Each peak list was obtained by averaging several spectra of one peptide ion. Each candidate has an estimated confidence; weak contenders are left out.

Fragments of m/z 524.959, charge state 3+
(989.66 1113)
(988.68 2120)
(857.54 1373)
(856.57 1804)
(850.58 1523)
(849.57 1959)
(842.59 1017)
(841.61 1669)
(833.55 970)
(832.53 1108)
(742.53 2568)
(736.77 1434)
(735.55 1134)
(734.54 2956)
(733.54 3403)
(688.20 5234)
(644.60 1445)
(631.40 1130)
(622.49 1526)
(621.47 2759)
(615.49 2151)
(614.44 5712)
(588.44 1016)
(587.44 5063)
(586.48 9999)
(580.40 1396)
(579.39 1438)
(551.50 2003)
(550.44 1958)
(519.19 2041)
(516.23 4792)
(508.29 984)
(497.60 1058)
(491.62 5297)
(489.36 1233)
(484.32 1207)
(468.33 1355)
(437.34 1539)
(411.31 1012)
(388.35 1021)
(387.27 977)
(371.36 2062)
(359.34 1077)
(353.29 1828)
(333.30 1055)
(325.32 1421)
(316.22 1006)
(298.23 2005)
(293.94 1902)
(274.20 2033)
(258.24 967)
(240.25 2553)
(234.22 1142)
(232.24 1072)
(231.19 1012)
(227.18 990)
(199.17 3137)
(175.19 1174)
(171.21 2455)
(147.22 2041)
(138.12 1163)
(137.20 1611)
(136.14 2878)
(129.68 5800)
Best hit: TPSGEIFVKPELQK
Certainty: 99%
Lower-ranked matches: none
Modified residues: none
Chemical formula: C72H117N17O22
Matched intensity: 32%
Peak annotations: y5 at 614.44, y13+++ at 491.62, y12++ at 688.20, b2 at 199.17, y6 at 742.53, a2 at 171.21, y5 13C at 615.49, y8 at 988.68, y1 at 147.22, precursor-H2O+++ at 519.19, y9++ at 551.50, y7 at 841.61, y11++ at 644.60, y13++ at 736.77, y8 13C at 989.66, y3 at 388.35, y7 13C at 842.59, a3 or y2-NH3 at 258.24

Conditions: Organism of origin: Zea mays. Acquired with HCD fragmentation. Fragment m/z values are accurate only to about 0.5.